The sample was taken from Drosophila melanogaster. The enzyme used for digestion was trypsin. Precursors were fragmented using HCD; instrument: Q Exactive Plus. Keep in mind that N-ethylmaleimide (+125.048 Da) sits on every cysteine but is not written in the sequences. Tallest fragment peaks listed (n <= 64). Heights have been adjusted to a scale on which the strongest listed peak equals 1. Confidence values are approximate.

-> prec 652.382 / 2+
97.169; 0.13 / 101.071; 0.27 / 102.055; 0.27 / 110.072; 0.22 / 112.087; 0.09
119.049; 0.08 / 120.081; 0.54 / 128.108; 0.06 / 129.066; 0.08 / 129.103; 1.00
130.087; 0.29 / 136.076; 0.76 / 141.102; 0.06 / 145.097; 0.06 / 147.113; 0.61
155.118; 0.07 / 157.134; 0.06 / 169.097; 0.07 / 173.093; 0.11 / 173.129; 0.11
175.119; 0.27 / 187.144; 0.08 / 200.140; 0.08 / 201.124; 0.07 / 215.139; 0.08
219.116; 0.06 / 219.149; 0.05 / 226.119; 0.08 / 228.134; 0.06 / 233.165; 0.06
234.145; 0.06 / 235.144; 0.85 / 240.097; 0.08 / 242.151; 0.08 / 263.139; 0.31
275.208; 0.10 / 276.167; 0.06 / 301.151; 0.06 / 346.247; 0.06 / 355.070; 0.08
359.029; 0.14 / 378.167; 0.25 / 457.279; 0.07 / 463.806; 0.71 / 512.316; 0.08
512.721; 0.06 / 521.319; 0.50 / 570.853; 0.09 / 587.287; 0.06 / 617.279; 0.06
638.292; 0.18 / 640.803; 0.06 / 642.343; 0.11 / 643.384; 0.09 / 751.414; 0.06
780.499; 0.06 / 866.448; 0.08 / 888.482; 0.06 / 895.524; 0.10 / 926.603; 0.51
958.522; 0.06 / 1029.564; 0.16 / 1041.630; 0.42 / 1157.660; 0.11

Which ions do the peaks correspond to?
102.055  imm. E
129.103  y1-H2O
130.087  y1-NH3
136.076  imm. Y
147.113  y1
200.140  internal-AK
235.144  a2
263.139  b2
275.208  y2
346.247  y3
378.167  b3
463.806  y8++
512.316  y9-H2O++
521.319  y9++
570.853  y10++
643.384  parent-H2O++
926.603  y8
958.522  b8
1029.564  b9
1041.630  y9
1157.660  b10

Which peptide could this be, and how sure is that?
YVDPLKEIAKK (secure)

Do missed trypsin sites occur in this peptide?
The peptide has 2, after K6 and K10.